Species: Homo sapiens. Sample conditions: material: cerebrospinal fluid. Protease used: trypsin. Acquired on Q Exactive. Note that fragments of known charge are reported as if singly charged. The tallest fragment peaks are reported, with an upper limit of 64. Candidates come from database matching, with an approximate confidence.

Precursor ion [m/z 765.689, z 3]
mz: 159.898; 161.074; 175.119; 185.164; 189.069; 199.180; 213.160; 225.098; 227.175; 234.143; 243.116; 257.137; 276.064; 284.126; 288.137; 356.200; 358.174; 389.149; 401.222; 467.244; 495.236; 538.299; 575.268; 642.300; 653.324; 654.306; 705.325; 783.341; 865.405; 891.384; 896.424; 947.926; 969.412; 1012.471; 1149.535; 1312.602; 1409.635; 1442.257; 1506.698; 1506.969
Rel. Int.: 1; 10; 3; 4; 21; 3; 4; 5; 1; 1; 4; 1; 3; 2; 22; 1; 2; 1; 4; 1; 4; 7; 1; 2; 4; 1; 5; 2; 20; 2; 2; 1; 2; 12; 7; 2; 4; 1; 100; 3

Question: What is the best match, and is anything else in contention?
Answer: GMVLLC(+57.02)DPPYHFPDDLSYR
Match probability: 0.99

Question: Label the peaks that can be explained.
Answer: 161.074 is a(2)+; 175.119 is y(1)+; 185.164 is int(VL-CO); 189.069 is b(2)+; 199.180 is int(LL-CO); 213.160 is int(VL); 227.175 is int(LL); 276.064 is int(C(+57.02)D); 288.137 is b(3)+; 358.174 is int(PPY); 389.149 is int(LC(+57.02)D); 401.222 is b(4)+; 495.236 is int(PPYH); 538.299 is y(4)+; 575.268 is y(9)++; 642.300 is b(11)++; 653.324 is y(5)+; 705.325 is y(11)++; 865.405 is y(7)+; 891.384 is y(14)++; 947.926 is y(15)++; 1012.471 is y(8)+; 1149.535 is y(9)+; 1312.602 is y(10)+; 1409.635 is y(11)+; 1506.698 is y(12)+

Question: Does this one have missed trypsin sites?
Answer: The peptide contains none.

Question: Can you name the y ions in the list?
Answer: y1, y4, y5, y7, y8, y9, y10, y11, y12, y14 and y15.

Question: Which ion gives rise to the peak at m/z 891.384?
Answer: It is y(14)++ at m/z 891.384: the last 14 residues (CDPPYHFPDDLSYR), charge 2+.